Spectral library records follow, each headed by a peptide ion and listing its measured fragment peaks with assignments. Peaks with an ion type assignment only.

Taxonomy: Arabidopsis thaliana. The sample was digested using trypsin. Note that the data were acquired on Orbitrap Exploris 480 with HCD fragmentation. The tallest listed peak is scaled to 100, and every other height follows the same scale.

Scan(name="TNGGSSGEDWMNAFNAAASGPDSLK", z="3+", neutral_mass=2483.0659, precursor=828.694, moz=np.array([120.081, 129.103, 143.082, 147.113, 158.093, 159.092, 172.072, 186.088, 191.119, 213.087, 216.099, 219.113, 246.091, 257.125, 260.198, 262.119, 270.110, 273.120, 300.120, 302.115, 313.115, 317.129, 333.156, 347.229, 357.142, 404.194, 417.173, 559.309, 616.331, 673.250, 685.355, 690.270, 703.364, 756.390, 774.401, 787.286, 788.278, 805.297, 845.438, 916.475, 963.383, 973.363, 974.360, 991.379, 1013.491, 1030.519, 1104.409, 1105.403, 1122.417, 1160.568, 1177.588, 1236.469, 1248.627, 1249.632, 1290.472, 1307.496, 1308.503, 1362.674, 1363.667]), relInt=np.array([100, 8, 5, 13, 19, 40, 6, 22, 6, 6, 32, 6, 17, 8, 5, 18, 6, 7, 6, 7, 7, 8, 19, 19, 8, 5, 5, 24, 55, 6, 5, 5, 81, 6, 95, 7, 7, 28, 96, 49, 5, 13, 13, 21, 12, 54, 7, 10, 10, 9, 26, 6, 6, 7, 10, 11, 15, 9, 9]), assignment=["F immonium", "y1-H2O", "internal AA", "y1", "internal NA-CO", "W immonium", "internal NG", "internal NA", "internal AF-CO", "internal PD", "b2", "internal AF", "internal MN", "internal NAA", "y2", "internal FN", "internal GPD", "b3", "internal PDS", "internal DW", "b4-NH3", "internal MNA", "internal NAF", "y3", "internal SGPD", "internal AFNA", "b5", "y5", "y6", "b8-NH3", "y7-H2O", "b8", "y7", "y8-H2O", "y8", "b9-H2O", "b9-NH3", "b9", "y9", "y10", "a10", "b10-H2O", "b10-NH3", "b10", "y11-NH3", "y11", "b11-H2O", "b11-H2O iso1", "b11", "y12-NH3", "y12", "b12", "y13", "y13 iso1", "b13-NH3", "b13", "b13 iso1", "y14", "y14 iso1"])
P(correct): 99%

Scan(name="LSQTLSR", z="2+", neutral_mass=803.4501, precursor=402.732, moz=np.array([173.129, 175.120, 183.114, 201.124, 245.125, 262.152, 293.669, 317.146, 375.236, 458.272, 476.284, 586.330, 587.316, 604.344, 673.367, 674.353, 691.375]), relInt=np.array([23, 15, 7, 19, 5, 11, 22, 5, 18, 4, 44, 11, 14, 54, 18, 8, 100]), assignment=["a2", "y1", "b2-H2O", "b2", "y2-NH3", "y2", "y5-H2O²⁺", "internal SQT", "y3", "y4-H2O", "y4", "y5-H2O", "y5-NH3", "y5", "y6-H2O", "y6-NH3", "y6"])
P(correct): 99%

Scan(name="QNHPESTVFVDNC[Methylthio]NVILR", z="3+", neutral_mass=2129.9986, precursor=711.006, moz=np.array([120.081, 175.119, 380.170, 614.400, 763.396, 776.336, 794.348, 875.402, 877.442, 893.418, 975.444, 992.467, 1023.469, 1040.484, 1091.533, 1238.603]), relInt=np.array([100, 26, 21, 19, 25, 17, 24, 26, 24, 32, 22, 70, 14, 34, 21, 19]), assignment=["F immonium", "y1", "b3", "y5", "y6", "b7-H2O", "b7", "b8-H2O", "y7", "b8", "y8-NH3", "y8", "b9-NH3", "b9", "y9", "y10"])
P(correct): 99%

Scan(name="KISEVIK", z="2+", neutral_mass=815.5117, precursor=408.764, moz=np.array([129.103, 130.087, 147.113, 214.193, 242.187, 260.197, 312.156, 312.194, 316.151, 330.168, 359.267, 400.251, 429.236, 441.237, 458.262, 529.337, 540.305, 557.332, 575.340, 642.424, 670.414, 688.426]), relInt=np.array([100, 30, 38, 3, 5, 17, 4, 4, 21, 6, 8, 29, 14, 4, 5, 7, 10, 11, 39, 4, 6, 46]), assignment=["y1-H2O", "y1-NH3", "y1", "a2", "b2", "y2", "internal ISE-H2O", "b3-NH3", "internal SEV", "internal ISE", "y3", "precursor-NH3²⁺", "internal ISEV", "b4-NH3", "b4", "a5", "b5-NH3", "b5", "y5", "a6", "b6", "y6"])
P(correct): 95%

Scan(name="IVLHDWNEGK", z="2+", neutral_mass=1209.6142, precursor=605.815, moz=np.array([129.103, 130.087, 147.113, 159.092, 185.165, 186.124, 187.108, 204.135, 213.160, 223.156, 225.099, 244.094, 251.151, 253.094, 302.115, 315.168, 326.245, 333.177, 350.220, 366.178, 416.159, 430.195, 434.193, 434.687, 435.309, 439.174, 443.197, 447.221, 463.303, 465.247, 490.734, 499.739, 545.200, 549.273, 552.259, 553.217, 578.330, 616.275, 633.301, 730.323, 731.308, 736.421, 748.327, 764.414, 867.383, 878.456, 885.387, 979.504, 980.465, 981.450, 998.471, 1007.496, 1064.523, 1097.540]), relInt=np.array([30, 11, 15, 3, 100, 10, 4, 43, 66, 9, 4, 5, 20, 14, 3, 11, 4, 8, 3, 11, 2, 3, 5, 3, 5, 4, 87, 13, 7, 4, 4, 49, 2, 18, 4, 7, 12, 4, 29, 2, 4, 2, 65, 5, 6, 6, 68, 2, 4, 6, 58, 9, 4, 10]), assignment=["y1-H2O", "y1-NH3", "y1", "W immonium", "a2", "y2-H2O", "y2-NH3", "y2", "b2", "internal LH-CO", "internal HD-CO", "internal NE", "internal LH", "internal HD", "internal DW", "y3-H2O", "b3", "y3", "internal VLH", "internal LHD", "internal DWN", "y4-NH3", "y7-H2O²⁺", "y7-NH3²⁺", "a4", "internal HDW", "y7²⁺", "y4", "b4", "internal VLHD", "y8-H2O²⁺", "y8²⁺", "internal DWNE", "y9²⁺", "internal LHDW", "internal HDWN", "b5", "y5-NH3", "y5", "y6-H2O", "y6-NH3", "a6", "y6", "b6", "y7-H2O", "b7", "y7", "a8", "y8-H2O", "y8-NH3", "y8", "b8", "b9", "y9"])
P(correct): 99%

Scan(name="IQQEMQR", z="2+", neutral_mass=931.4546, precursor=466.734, moz=np.array([158.093, 175.119, 214.155, 225.124, 242.151, 257.125, 260.107, 286.152, 303.178, 337.159, 371.140, 389.150, 401.189, 417.193, 434.219, 545.247, 563.262, 673.311, 674.295, 691.321, 801.368, 802.353, 819.380]), relInt=np.array([2, 17, 3, 13, 26, 2, 2, 8, 11, 6, 2, 5, 33, 3, 19, 3, 26, 10, 16, 100, 3, 30, 32]), assignment=["y1-NH3", "y1", "a2", "b2-NH3", "b2", "internal QQ", "internal MQ", "y2-NH3", "y2", "y5-H2O²⁺", "internal QEM-H2O", "internal QEM", "y6-H2O²⁺", "y3-NH3", "y3", "y4-H2O", "y4", "y5-H2O", "y5-NH3", "y5", "y6-H2O", "y6-NH3", "y6"])
P(correct): 99%